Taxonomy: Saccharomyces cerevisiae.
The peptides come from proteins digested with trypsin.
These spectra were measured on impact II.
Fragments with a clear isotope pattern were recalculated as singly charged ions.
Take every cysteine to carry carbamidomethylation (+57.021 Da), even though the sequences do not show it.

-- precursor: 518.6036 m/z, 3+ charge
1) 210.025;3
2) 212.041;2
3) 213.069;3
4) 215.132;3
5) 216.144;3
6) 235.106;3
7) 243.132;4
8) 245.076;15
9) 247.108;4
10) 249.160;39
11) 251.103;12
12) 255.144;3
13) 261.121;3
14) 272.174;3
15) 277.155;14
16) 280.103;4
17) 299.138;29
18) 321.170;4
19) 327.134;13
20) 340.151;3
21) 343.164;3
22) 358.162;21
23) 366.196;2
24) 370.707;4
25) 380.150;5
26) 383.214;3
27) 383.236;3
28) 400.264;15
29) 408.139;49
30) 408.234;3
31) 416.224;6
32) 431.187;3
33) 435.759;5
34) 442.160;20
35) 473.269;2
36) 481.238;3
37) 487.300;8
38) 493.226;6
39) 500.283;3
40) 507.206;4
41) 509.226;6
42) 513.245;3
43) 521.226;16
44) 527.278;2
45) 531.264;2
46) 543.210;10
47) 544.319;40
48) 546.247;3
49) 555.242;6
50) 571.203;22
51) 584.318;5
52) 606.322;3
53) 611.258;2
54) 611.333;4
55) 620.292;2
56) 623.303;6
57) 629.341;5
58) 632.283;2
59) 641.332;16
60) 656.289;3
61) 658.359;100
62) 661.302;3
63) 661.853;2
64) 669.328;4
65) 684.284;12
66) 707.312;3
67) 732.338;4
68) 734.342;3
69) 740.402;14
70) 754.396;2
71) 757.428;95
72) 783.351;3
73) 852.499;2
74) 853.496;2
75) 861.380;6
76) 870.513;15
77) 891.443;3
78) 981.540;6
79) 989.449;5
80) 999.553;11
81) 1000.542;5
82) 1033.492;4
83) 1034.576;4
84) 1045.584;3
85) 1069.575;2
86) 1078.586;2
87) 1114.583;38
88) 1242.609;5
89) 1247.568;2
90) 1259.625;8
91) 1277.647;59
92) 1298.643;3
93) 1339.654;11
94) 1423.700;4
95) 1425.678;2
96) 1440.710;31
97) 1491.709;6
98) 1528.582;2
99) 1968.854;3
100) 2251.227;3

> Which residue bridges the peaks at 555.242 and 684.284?
The residue matching the gap of 129.042 is glutamate (E), residue mass 129.043.

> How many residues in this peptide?
The peptide has 13 residues.

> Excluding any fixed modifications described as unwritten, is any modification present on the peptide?
No.

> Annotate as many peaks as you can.
658.359 = y(6) | 757.428 = y(7) | 1277.647 = y(11) | 408.139 = int(YDE) | 544.319 = y(5) | 249.160 = a(2) | 1114.583 = y(10) | 1440.710 = y(12) | 299.138 = int(YY-CO) | 571.203 = int(YYDE) | 358.162 = int(DEI) | 442.160 = int(YYD) | 521.226 = int(YDEI) | 641.332 = y(6)-NH3 | 870.513 = y(8) | 400.264 = y(3) | 245.076 = int(DE) | 277.155 = b(2) | 740.402 = y(7)-NH3 | 327.134 = int(YY) | 684.284 = b(5) | 999.553 = y(9) | 487.300 = y(4) | 1259.625 = y(11)-H2O | 981.540 = y(9)-H2O | 555.242 = b(4) | 435.759 = y(8) 2+ | 243.132 = int(EI) | 1423.700 = y(12)-NH3 | 321.170 = y(6)-NH3 2+ | 370.707 = y(7)-NH3 2+ | 340.151 = int(DEI-H2O) | 500.283 = y(9) 2+ | 656.289 = a(5) | 383.236 = y(3)-NH3 | 853.496 = y(8)-NH3 | 852.499 = y(8)-H2O

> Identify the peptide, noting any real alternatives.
{"IYYDEIVNGSPRK": "99%"}

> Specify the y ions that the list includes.
y3, y4, y5, y6, y7, y8, y9, y10, y11 and y12.

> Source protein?
Large ribosomal subunit protein bL28m (MRPL24, P36525), residues 186 to 198.